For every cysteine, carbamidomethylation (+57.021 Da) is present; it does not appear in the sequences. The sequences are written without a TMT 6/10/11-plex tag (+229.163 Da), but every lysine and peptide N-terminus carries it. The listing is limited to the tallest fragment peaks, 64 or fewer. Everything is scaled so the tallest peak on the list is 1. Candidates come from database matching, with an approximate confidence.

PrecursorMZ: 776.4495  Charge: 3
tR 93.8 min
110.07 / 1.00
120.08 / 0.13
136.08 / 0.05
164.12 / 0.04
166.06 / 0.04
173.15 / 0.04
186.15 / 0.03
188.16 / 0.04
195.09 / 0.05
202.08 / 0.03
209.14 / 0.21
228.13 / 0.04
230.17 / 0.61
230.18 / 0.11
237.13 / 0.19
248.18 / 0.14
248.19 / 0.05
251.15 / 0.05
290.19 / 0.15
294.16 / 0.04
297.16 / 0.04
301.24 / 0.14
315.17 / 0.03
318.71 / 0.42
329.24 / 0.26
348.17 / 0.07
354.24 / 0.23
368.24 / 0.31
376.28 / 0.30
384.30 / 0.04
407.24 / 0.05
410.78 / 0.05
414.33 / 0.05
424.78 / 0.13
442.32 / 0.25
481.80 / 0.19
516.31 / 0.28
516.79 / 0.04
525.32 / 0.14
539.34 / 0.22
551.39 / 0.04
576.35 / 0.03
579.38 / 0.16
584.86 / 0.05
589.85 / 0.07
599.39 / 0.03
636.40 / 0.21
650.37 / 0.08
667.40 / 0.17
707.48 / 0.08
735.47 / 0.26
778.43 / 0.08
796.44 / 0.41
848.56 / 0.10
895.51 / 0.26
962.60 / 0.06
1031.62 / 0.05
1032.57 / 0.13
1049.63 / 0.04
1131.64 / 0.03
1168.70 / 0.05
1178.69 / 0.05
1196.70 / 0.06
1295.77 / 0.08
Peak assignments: 376.28 is y1 | 539.34 is y2 | 667.40 is y3 | 796.44 is y4 | 895.51 is y5 | 1032.57 is y6 | 516.79 is y6++ | 1131.64 is y7 | 329.24 is b1 | 442.32 is b2 | 579.38 is b3 | 290.19 is b3++ | 636.40 is b4 | 318.71 is b4++ | 735.47 is b5 | 368.24 is b5++ | 848.56 is b6 | 424.78 is b6++ | 962.60 is b7 | 481.80 is b7++ | 1049.63 is b8 | 525.32 is b8++ | 1196.70 is b9 | 1295.77 is b10 | 650.37 is y3-NH3 | 778.43 is y4-H2O | 1031.62 is b8-H2O | 516.31 is b8-H2O++ | 1178.69 is b9-H2O | 589.85 is b9-H2O++ | 301.24 is a1 | 414.33 is a2 | 551.39 is a3 | 707.48 is a5 | 1168.70 is a9 | 195.09 is internal-HG | 202.08 is internal-NS | 209.14 is internal-VH-CO | 228.13 is internal-IN | 237.13 is internal-VH | 251.15 is internal-IH | 294.16 is internal-HGV | 297.16 is internal-INS-H2O | 315.17 is internal-INS | 407.24 is internal-IHGV | 110.07 is imm(H) | 120.08 is imm(F) | 136.08 is imm(Y) | 230.17 is whole tag
Rank 1: VIHGVINSFVHVEQYK - 0.99
Elemental formula: C103[13C]8H173N25[15N]2O27 | Mass error: +2.7 ppm | Share of listed intensity explained: 89% | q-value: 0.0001 | Taxon: Homo sapiens | Observed mass: 2326.327 Da | Residues the ladder does not order: none

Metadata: Sampled organism(s): Homo sapiens. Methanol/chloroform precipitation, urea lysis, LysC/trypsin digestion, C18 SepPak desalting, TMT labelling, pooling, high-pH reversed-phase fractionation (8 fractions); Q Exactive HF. The proteins had been digested by trypsin. Instrument = Q Exactive HF; fragmentation = HCD.